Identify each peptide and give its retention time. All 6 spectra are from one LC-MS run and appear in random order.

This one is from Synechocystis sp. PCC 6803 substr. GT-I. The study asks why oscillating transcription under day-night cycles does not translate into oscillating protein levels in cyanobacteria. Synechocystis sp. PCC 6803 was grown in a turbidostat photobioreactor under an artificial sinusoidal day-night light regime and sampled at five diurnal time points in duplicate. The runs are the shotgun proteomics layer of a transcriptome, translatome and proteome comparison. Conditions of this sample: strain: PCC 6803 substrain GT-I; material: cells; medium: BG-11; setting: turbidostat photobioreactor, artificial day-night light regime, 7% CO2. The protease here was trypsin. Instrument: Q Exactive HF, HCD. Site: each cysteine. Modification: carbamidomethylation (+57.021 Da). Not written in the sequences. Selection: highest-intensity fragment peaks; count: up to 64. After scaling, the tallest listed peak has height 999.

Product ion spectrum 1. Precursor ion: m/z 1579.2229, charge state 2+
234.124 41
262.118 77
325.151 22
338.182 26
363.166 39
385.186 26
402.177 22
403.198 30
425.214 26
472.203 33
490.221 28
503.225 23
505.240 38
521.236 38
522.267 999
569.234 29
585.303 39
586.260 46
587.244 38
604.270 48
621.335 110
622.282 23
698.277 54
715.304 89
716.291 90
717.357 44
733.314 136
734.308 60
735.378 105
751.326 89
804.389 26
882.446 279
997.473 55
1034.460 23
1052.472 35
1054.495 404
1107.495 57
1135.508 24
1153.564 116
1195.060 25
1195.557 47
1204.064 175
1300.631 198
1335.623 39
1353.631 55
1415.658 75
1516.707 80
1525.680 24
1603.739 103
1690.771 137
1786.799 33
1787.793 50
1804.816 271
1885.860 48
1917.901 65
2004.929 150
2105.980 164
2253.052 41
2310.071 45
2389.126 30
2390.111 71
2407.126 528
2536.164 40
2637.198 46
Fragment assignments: 234.12 (a2), 262.12 (b2), 338.18 (y2), 363.17 (b3), 402.18 (b4-H2O), 403.20 (internal PGFT), 425.21 (y3), 503.23 (b5-H2O), 505.24 (y4-NH3), 521.24 (b5), 522.27 (y4), 604.27 (b6-H2O), 621.34 (y5), 622.28 (b6), 733.31 (b7-H2O), 735.38 (y6), 751.33 (b7), 882.45 (y7), 997.47 (y8), 1034.46 (b10-H2O), 1052.47 (b10), 1054.50 (y9), 1135.51 (b11-H2O), 1153.56 (y10), 1195.06 (y22-H2O^2+), 1195.56 (y22-NH3^2+), 1204.06 (y22^2+), 1300.63 (y11), 1335.62 (b13-H2O), 1353.63 (b13), 1415.66 (y12), 1516.71 (y13), 1603.74 (y14), 1690.77 (y15), 1786.80 (y16-H2O), 1787.79 (y16-NH3), 1804.82 (y16), 1917.90 (y17), 2004.93 (y18), 2105.98 (y19), 2253.05 (y20), 2310.07 (y21), 2389.13 (y22-H2O), 2390.11 (y22-NH3), 2407.13 (y22), 2536.16 (y23), 2637.20 (y24)
Suggested sequence: NFTGTTEPGFTSINSSTDFVGDFNVPSYR - 99%
Retention time: 58.9 min

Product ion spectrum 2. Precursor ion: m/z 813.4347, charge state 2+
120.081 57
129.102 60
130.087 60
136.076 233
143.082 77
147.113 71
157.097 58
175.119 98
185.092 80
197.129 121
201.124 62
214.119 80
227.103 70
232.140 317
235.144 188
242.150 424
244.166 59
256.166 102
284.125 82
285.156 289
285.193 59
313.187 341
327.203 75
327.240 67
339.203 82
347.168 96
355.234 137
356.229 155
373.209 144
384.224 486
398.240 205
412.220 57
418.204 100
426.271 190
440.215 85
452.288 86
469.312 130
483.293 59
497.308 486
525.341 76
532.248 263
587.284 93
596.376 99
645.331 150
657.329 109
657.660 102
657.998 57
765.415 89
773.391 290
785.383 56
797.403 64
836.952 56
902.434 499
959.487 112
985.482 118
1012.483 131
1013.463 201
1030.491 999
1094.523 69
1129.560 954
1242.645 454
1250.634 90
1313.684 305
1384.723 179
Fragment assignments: 143.08 (b2), 175.12 (y1), 232.14 (y2), 242.15 (b3), 256.17 (internal AAL), 285.19 (a4), 313.19 (b4), 347.17 (y3), 355.23 (internal VAAL), 356.23 (a5), 384.22 (b5), 418.20 (y4), 469.31 (a6), 497.31 (b6), 532.25 (y5), 596.38 (b7), 645.33 (y6), 773.39 (y7), 902.43 (y8), 1012.48 (y9-H2O), 1013.46 (y9-NH3), 1030.49 (y9), 1129.56 (y10), 1242.65 (y11), 1313.68 (y12), 1384.72 (y13)
Suggested sequence: AAVAALVQEQINADGR - 99%
Retention time: 43.0 min

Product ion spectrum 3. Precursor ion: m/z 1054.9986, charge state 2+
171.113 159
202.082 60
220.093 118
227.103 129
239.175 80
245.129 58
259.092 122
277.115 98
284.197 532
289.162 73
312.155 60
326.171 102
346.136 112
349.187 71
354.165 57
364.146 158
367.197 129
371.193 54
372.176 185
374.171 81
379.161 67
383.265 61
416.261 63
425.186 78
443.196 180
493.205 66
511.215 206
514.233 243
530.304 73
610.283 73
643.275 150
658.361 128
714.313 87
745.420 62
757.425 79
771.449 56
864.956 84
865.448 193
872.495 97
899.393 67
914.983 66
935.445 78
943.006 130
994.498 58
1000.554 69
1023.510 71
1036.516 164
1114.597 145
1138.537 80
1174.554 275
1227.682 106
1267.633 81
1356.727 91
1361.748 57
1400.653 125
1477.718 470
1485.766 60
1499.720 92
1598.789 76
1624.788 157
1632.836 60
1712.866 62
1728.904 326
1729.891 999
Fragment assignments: 202.08 (y2-H2O), 220.09 (y2), 277.12 (y3), 312.16 (b3), 326.17 (internal PEV), 346.14 (y4-H2O), 364.15 (y4), 374.17 (internal FPE), 379.16 (internal FSGS), 425.19 (b4-H2O), 443.20 (b4), 493.21 (y5-H2O), 511.22 (y5), 514.23 (b5), 610.28 (y6), 643.28 (b6), 714.31 (b7), 899.39 (b9), 935.45 (y9), 1174.55 (b11), 1267.63 (y12), 1400.65 (b13), 1499.72 (b14), 1598.79 (b15)
Suggested sequence: (pyro)-QISMAEAQGKFPEVVFSGSN - 99%
Retention time: 64.5 min

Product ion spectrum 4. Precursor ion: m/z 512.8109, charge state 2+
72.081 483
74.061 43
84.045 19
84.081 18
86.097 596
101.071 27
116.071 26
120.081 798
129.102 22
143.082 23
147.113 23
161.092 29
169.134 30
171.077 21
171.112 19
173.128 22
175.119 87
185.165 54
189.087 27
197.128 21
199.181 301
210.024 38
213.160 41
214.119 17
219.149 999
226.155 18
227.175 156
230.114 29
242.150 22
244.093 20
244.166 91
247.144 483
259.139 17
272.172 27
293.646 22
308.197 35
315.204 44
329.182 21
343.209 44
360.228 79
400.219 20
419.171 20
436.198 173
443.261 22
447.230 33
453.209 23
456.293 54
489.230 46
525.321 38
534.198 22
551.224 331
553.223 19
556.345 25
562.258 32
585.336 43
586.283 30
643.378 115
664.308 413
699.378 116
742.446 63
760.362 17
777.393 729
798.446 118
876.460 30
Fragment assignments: 72.08 (V immonium), 84.05 (E-H2O immonium), 86.10 (L/I immonium), 175.12 (y1), 199.18 (a2), 227.18 (b2), 272.17 (y2), 343.21 (y3), 456.29 (y4), 585.34 (y5), 699.38 (y6), 798.45 (y7)
Suggested sequence: LLVNELAPR - 99%
Retention time: 40.6 min

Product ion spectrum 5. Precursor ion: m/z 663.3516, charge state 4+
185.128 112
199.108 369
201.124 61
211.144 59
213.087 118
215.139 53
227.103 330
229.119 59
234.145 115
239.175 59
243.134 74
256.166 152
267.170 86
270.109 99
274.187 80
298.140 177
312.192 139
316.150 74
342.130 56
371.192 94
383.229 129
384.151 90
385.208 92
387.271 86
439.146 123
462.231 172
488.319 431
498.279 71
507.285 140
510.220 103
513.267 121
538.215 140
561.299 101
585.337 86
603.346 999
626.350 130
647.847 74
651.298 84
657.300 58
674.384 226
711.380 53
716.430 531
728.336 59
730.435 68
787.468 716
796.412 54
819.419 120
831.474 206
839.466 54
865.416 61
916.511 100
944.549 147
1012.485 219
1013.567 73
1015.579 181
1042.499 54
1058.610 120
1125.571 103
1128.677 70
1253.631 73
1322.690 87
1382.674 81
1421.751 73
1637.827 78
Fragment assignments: 185.13 (internal AI), 199.11 (internal PE-CO), 201.12 (internal VT), 213.09 (internal DP), 215.14 (internal TL), 227.10 (internal PE), 229.12 (internal ID), 243.13 (internal IE), 256.17 (b3), 274.19 (y2), 298.14 (internal PEA), 316.15 (internal VTD), 342.13 (internal DPE), 371.19 (internal IEQ), 385.21 (b4), 387.27 (y3), 488.32 (y4), 498.28 (y9-H2O^2+), 507.29 (y9^2+), 513.27 (b5), 585.34 (y5-H2O), 603.35 (y5), 626.35 (b6), 711.38 (b13^2+), 716.43 (y6), 787.47 (y7), 819.42 (b15^2+), 916.51 (y8), 1013.57 (y9), 1322.69 (b12), 1421.75 (b13), 1637.83 (b15)
Suggested sequence: AAIEQIFQQHGVVTDPEAIDTLVR - 99%
Retention time: 55.7 min

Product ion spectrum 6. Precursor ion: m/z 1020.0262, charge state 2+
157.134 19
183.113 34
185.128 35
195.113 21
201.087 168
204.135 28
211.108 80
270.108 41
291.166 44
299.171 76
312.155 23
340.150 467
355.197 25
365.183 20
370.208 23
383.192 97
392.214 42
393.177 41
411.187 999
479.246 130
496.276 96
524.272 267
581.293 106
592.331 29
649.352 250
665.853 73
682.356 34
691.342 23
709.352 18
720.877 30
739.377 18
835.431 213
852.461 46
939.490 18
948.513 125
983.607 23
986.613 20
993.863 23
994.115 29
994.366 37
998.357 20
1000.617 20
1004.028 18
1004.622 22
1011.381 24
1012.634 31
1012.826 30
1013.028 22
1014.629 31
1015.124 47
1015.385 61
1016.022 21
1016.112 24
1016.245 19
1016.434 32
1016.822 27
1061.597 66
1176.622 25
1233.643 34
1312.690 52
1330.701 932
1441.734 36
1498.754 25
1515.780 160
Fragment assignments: 157.13 (internal AL-CO), 183.11 (a2), 185.13 (internal AL), 201.09 (internal EA), 204.14 (y2), 211.11 (b2), 270.11 (internal PGD), 291.17 (y3), 299.17 (internal LGQ), 312.16 (a3), 340.15 (b3), 370.21 (internal ALGQ), 383.19 (a4), 392.21 (y4), 393.18 (b4-H2O), 411.19 (b4), 479.25 (y5), 496.28 (a5), 524.27 (b5), 581.29 (b6), 592.33 (y6), 649.35 (y7), 665.85 (y13^2+), 682.36 (internal PGDILW), 691.34 (b7-H2O), 709.35 (b7), 720.88 (y14-H2O^2+), 835.43 (y8), 948.51 (y9), 1061.60 (y10), 1176.62 (y11), 1233.64 (y12), 1312.69 (y13-H2O), 1330.70 (y13), 1441.73 (y14-NH3), 1498.75 (y15-NH3), 1515.78 (y15)
Suggested sequence: (pyro)-QVEALGQPGDILWGLSTSGK - 99%
Retention time: 73.7 min